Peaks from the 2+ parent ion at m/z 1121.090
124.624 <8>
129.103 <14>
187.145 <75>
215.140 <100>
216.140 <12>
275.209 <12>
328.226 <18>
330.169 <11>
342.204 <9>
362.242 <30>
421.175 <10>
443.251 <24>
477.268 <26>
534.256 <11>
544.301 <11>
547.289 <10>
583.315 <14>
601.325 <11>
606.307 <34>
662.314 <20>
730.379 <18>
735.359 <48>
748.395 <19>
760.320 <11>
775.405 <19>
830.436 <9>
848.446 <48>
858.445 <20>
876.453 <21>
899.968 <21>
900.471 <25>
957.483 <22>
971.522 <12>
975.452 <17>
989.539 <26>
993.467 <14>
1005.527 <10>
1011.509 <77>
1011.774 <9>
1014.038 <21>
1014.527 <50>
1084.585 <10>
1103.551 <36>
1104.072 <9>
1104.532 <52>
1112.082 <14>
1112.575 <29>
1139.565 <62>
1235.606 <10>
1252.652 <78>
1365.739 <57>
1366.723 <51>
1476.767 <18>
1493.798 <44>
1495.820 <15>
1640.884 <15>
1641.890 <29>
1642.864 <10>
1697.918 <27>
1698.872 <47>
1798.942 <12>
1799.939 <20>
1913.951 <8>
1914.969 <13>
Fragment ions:
mz,ion
275.209,y2
362.242,y3
477.268,y4
606.307,y5
735.359,y6
848.446,y7
1011.509,y8
1139.565,y9
1252.652,y10
1365.739,y11
1493.798,y12
1640.884,y13
1798.942,y15
899.968,y15 2+
1913.951,y16
957.483,y16 2+
1014.038,y17 2+
215.140,b2
328.226,b3
443.251,b4
544.301,b5
601.325,b6
748.395,b7
876.453,b8
989.539,b9
129.103,y1-H2O
830.436,y7-H2O
1235.606,y10-NH3
1476.767,y12-NH3
1005.527,y17-NH3 2+
583.315,b6-H2O
730.379,b7-H2O
858.445,b8-H2O
971.522,b9-H2O
187.145,a2
1112.082,precursor-H2O 2+
1112.575,precursor-NH3 2+
330.169,internal LDT
342.204,internal LLD
421.175,internal DTGF
900.471,y15 2+ isotope
1641.890,y13 isotope
1799.939,y15 isotope
1914.969,y16 isotope
Peptide matches:
1. TLLDTGFQLLQYLEEDSKK (very strong, 99%)
PTMs: none | Elemental formula: C101H161N23O34 | Intensity explained: 73% | Cleavages seen: 16 of 18 | Protein match: Adenylyl-sulfate reductase subunit alpha (aprA, A0A4P6HRV0) | Position in protein: 564-582 | Order not fixed by the main ion series: T1-L2

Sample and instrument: Experimental condition: material: cells; genotype: wild type; treatment: electron donor: methanol; dose: 20 mM; medium: sulfate basal medium with cobalt and vitamin B12; time: mid-exponential phase. Proteins were digested with trypsin. Instrument: Orbitrap Exploris 480; fragmentation: HCD.